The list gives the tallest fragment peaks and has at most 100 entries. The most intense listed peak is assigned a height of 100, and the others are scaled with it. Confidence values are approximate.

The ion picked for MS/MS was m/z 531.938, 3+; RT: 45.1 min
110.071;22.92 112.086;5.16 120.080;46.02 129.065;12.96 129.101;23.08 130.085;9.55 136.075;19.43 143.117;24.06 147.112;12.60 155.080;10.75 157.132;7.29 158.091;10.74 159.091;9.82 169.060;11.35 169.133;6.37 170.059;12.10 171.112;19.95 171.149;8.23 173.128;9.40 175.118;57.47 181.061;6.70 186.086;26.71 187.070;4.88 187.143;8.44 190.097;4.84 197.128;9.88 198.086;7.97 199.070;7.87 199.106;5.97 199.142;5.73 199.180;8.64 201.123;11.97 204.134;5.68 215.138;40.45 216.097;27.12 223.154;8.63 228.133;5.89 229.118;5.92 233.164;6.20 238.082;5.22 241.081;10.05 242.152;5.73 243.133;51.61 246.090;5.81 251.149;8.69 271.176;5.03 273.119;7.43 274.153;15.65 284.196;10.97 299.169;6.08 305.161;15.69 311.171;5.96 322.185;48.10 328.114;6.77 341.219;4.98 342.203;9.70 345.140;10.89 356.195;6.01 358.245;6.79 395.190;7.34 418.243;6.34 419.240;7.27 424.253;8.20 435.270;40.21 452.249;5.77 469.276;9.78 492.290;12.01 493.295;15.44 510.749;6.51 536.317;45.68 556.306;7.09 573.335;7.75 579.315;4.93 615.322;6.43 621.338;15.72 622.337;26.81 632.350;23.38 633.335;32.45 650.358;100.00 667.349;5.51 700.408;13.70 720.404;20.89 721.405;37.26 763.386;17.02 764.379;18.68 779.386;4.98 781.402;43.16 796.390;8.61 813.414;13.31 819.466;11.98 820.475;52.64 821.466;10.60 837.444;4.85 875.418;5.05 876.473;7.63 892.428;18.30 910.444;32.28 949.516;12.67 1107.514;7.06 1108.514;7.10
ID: LGIGQSQEMNTLFR, confident, 99%
Modifications: none; Chemical formula: C68H112N20O22S; Monoisotopic mass: 1592.7981 Da; Intensity explained: 55%; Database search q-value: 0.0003; Measured neutral mass: 1592.792 Da
Assigned peaks: y1 +R = 175.118, y2 +F = 322.185, y3 +L = 435.270, y4 +T = 536.317, y5 +N = 650.358, y6 +M = 781.402, y7 +E = 910.444, b2 +LG = 171.112, b3 +I = 284.196, b4 +G = 341.219, b5 +Q = 469.276, b6 +S = 556.306, b8 +QE = 813.414, y1-NH3 = 158.091, y2-NH3 = 305.161, y3-NH3 = 418.243, y5-H2O = 632.350, y5-NH3 = 633.335, y6-H2O = 763.386, y6-NH3 = 764.379, y7-H2O = 892.428, y8-H2O(2+) = 510.749, y9-H2O = 1107.514, y9-NH3 = 1108.514, b5-NH3 = 452.249, b8-NH3 = 796.390, a2 = 143.117, GQ internal = 186.086, TL-CO internal = 187.143, TL-H2O internal = 197.128, QS-H2O internal = 198.086, TL internal = 215.138, QS internal = 216.097, GIG internal = 228.133, MN internal = 246.090, GQS internal = 273.119, IGQ internal = 299.169, SQE internal = 345.140, imm. R-NH3 = 112.086, imm. F = 120.080

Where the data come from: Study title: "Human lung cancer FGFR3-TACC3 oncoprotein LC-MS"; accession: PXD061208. The sample derives from Homo sapiens. Conditions of this sample: strain: A549; material: cell lysate immunoprecipitate; genotype: FGFR3 overexpression; extract: anti-FLAG immunoprecipitation. The proteins had been digested by trypsin. Acquisition: HCD on Orbitrap Exploris 480.